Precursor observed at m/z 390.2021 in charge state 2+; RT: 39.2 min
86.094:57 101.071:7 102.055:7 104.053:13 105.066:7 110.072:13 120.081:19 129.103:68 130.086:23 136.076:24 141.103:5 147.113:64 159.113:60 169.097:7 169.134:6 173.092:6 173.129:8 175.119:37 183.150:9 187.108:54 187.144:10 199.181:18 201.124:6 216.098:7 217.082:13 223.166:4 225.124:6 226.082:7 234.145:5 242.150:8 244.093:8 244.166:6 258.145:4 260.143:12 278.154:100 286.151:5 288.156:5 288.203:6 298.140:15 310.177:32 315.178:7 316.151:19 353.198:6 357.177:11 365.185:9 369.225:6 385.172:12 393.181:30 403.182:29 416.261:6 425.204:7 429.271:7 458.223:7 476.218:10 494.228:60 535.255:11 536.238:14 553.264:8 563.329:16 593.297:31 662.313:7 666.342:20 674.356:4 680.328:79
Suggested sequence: VSVTDMK (prob. 0.99)
Mods: none | Chemical formula: C32H58N8O12S | Error: +0.2 ppm | Explained intensity: 60% | Backbone bonds with an ion: 6 of 6 | Protein: aconitate hydratase (g.43135, A0A1B6FJ31) | Protein positions: 144-150 | Order taken from the database: none
Marked peaks:
147.113  y1
278.154  y2
393.181  y3
494.228  y4
593.297  y5
680.328  y6
187.108  b2
129.103  y1-H2O
130.086  y1-NH3
260.143  y2-H2O
476.218  y4-H2O
662.313  y6-H2O
169.097  b2-H2O
159.113  a2
173.129  int. VT-CO
201.124  int. VT
217.082  int. TD
288.156  int. SVT
298.140  int. VTD-H2O
316.151  int. VTD
403.182  int. SVTD
104.053  Imm-M

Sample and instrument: The proteins underwent trypsin digestion. MS/MS acquired on Orbitrap Fusion Lumos.